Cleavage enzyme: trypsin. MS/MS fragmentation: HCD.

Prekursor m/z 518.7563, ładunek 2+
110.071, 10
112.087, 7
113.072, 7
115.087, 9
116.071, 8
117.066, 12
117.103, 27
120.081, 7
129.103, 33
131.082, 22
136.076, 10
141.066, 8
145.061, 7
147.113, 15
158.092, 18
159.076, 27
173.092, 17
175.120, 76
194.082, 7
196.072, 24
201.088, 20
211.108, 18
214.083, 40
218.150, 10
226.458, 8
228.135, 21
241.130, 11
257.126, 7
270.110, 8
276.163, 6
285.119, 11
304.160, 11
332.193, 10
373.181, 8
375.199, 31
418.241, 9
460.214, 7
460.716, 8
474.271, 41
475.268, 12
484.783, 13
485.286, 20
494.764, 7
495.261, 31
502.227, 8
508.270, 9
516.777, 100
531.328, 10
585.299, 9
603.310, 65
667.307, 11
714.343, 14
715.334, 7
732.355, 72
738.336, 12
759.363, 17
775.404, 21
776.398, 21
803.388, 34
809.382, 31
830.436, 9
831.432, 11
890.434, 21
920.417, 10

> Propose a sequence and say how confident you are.
VQAAGDYNAK
How sure: secure, 99%

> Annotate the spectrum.
mz,ion
147.113,y1
218.150,y2
332.193,y3
495.261,y4
667.307,y6
738.336,y7
809.382,y8
228.135,b2
129.103,y1-H2O
920.417,y9-NH3
460.214,y9-H2O++
460.716,y9-NH3++
211.108,b2-NH3
136.076,imm(Y)

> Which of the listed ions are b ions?
b2.